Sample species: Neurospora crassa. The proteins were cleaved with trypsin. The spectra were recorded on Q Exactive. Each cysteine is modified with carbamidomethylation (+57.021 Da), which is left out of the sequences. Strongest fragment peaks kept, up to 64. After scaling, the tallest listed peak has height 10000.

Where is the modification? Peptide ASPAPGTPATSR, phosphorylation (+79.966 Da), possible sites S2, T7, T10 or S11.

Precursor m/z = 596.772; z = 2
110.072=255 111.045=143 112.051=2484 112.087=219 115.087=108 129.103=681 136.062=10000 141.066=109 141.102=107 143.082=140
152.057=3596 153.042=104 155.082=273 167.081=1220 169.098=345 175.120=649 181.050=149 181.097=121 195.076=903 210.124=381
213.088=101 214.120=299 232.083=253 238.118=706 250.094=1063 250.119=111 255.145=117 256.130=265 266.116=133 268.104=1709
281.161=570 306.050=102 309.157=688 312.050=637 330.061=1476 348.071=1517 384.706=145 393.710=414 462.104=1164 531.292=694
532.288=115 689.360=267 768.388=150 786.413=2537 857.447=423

S2 bears the modification, and the peptide is AS[Phospho]PAPGTPATSR. When tested against y8 2+ at 393.710, y8 at 786.413 and y9 at 857.447, the placement at S2 holds and the placement at T7 does not. S2 accounts for y5 at 531.292, y8 at 786.413 and y9 at 857.447, which T10 cannot do. Judged by y5 at 531.292, y8 at 786.413 and y9 at 857.447, the fit is to S2 and not to S11.

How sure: 99%
Fragment assignments: imm. R-NH3 112.087 | b2-H3PO4 141.066 | y1 175.120 | b3-H3PO4 238.118 | b4-H3PO4 309.157 | y8-H2O 2+ 384.706 | y8 2+ 393.710 | y5 531.292 | y7 689.360 | y8 786.413 | y9 857.447